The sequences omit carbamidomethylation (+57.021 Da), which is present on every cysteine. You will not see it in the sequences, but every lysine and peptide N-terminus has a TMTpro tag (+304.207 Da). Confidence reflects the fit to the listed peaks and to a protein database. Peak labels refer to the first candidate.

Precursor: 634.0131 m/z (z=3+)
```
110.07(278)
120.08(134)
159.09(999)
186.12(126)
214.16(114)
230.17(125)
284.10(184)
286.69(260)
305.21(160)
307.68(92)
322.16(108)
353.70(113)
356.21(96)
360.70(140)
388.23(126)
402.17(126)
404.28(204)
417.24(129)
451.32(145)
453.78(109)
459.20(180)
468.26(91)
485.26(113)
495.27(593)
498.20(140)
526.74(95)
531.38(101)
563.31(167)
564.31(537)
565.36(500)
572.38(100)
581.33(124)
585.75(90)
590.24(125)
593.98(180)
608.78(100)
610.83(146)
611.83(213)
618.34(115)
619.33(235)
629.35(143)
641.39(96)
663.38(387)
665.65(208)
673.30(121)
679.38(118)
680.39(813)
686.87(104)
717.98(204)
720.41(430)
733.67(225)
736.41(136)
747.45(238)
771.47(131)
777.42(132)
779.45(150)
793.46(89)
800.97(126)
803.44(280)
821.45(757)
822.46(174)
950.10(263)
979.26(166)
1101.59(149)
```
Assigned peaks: 451.32 y1+ | 565.36 y3+ | 680.39 y4+ | 779.45 y5+ | 619.33 y9++ | 404.28 b1+ | 564.31 b2+ | 663.38 b3+ | 720.41 b4+ | 821.45 b5+ | 803.44 b5-H2O+ | 793.46 a5+ | 402.17 internal TWN | 159.09 W immonium | 305.21 cleaved tag
Match: VCVGTWNVN(+0.98)GGK (0.99)
PTMs: deamidation on N9
Elemental formula: C71[13C]14H136N18[15N]4O24S
Monoisotopic mass: 1899.0170 Da
Intensity explained: 44%
Backbone bonds with an ion: 9 of 11
Source protein: Synaptojanin-1 (SYNJ1, O43426)
Organism: Homo sapiens

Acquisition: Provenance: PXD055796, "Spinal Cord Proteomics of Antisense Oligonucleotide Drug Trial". The sample was prepared from Homo sapiens. Sample conditions: run type: fraction series; material: spinal cord tissue; extract: high-pH reversed-phase peptide fraction; fraction: 06. The peptides result from digestion with trypsin. Instrument: Orbitrap Astral; fragmentation: HCD.